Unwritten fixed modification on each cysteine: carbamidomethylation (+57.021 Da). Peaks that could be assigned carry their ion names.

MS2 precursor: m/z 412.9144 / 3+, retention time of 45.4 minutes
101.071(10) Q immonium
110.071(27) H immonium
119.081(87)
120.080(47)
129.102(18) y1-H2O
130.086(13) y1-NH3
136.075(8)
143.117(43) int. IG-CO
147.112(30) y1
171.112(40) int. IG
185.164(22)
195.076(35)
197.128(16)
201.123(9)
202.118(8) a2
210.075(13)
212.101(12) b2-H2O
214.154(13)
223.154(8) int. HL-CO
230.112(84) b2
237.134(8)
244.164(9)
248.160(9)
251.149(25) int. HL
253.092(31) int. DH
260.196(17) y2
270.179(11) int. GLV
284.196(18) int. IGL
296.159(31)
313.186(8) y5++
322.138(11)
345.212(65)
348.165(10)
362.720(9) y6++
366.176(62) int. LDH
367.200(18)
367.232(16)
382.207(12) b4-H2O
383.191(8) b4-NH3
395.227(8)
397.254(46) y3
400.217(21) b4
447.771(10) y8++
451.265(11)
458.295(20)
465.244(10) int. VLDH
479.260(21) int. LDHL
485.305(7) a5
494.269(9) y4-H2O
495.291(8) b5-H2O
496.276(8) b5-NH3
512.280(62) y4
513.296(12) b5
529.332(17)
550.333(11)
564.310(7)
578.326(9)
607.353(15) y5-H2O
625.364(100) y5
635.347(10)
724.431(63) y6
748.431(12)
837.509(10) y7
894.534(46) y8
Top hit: TQIGLVLDHLK
Probability: 98%
Molecular formula: C56H97N15O16
Calculated monoisotopic mass: 1235.7238 Da
Share of listed intensity explained: 64%
Bond coverage: 9 of 10
Precursor neutral mass: 1235.721 Da
Residues the ladder does not order: T1-Q2

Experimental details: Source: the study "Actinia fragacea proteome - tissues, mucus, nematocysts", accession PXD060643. The biological source of the sample is Actinia fragacea. Conditions of this sample: extract: SDT buffer protein extract, trypsin digest. Protein cleavage by trypsin. Tandem mass spectra were obtained on Q Exactive HF by means of HCD fragmentation.